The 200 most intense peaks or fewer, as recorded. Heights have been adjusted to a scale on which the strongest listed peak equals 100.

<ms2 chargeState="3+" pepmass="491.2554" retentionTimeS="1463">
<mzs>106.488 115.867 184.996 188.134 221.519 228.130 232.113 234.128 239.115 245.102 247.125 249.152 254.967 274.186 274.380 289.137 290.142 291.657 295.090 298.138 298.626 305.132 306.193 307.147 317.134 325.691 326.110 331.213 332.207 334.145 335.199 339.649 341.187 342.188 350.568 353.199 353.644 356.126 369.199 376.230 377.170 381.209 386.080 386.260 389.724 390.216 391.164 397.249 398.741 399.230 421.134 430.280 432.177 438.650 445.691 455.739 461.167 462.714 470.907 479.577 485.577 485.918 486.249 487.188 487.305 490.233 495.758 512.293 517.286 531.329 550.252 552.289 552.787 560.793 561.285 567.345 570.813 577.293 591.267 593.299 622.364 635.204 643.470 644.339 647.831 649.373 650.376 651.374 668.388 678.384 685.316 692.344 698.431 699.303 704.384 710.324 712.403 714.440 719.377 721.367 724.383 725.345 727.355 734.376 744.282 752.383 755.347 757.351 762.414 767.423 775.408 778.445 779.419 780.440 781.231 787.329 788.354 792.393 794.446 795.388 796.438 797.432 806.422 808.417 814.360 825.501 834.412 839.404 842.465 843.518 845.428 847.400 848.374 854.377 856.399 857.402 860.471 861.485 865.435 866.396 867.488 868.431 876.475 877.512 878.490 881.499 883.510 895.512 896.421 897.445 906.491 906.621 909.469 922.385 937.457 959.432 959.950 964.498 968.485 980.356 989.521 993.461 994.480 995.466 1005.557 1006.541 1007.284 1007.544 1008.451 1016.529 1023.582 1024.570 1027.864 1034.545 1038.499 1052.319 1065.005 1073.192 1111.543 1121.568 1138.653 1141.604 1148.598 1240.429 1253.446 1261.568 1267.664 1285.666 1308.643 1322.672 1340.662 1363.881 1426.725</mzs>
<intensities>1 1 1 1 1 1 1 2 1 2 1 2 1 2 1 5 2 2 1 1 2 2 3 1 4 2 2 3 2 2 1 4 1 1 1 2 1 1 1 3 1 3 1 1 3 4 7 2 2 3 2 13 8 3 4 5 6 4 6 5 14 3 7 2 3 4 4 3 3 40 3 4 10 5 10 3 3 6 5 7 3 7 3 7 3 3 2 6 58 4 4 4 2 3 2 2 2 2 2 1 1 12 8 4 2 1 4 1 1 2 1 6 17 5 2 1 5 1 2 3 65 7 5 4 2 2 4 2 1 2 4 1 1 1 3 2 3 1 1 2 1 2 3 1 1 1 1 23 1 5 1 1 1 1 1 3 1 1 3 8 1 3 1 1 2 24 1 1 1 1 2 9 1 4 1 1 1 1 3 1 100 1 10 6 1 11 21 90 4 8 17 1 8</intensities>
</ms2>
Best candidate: WFDQVQHTVGVR, 99%
Modifications: none; Elemental formula: C67H98N20O18; Monoisotopic mass: 1470.7368 Da; Precursor mass error: +5.1 ppm; Backbone bonds with an ion: 9 of 11; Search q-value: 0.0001; Protein: Eukaryotic translation elongation factor 1 epsilon-1 (AM587_10009491, W2NAA5); Protein positions: 146-157; Taxon: Phytophthora nicotianae
Explained peaks: 239.115 [internal-HT], 274.186 [y2], 325.691 [y6-H2O++], 331.213 [y3], 389.724 [y7-H2O++], 390.216 [y7-NH3++], 391.164 [internal-FDQ], 430.280 [y4], 462.714 [b7-NH3++], 485.577 [precursor-NH3+++], 490.233 [internal-FDQV], 512.293 [y9++], 531.329 [y5], 560.793 [y10-H2O++], 561.285 [y10-NH3++], 591.267 [b10-NH3++], 651.374 [y6-NH3], 668.388 [y6], 778.445 [y7-H2O], 779.419 [y7-NH3], 796.438 [y7], 877.512 [y8-H2O], 878.490 [y8-NH3], 895.512 [y8], 1005.557 [y9-H2O], 1006.541 [y9-NH3], 1007.544 [y9-NH3 isotope], 1023.582 [y9], 1121.568 [y10-NH3], 1267.664 [y11-H2O], 1285.666 [y11]

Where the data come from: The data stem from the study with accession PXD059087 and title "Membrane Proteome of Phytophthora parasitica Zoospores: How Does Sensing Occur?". Source species: Phytophthora nicotianae. Recorded for this sample: material: zoospore flagella membrane fraction; time: zoospore stage; medium: V8 liquid medium, then 2% water agar for 7 days, zoospores released in water; extract: membrane-enriched (Mem-PER), SDS-PAGE gel band in-gel tryptic digest. Digestion was done with trypsin. Analysis was carried out on timsTOF Pro.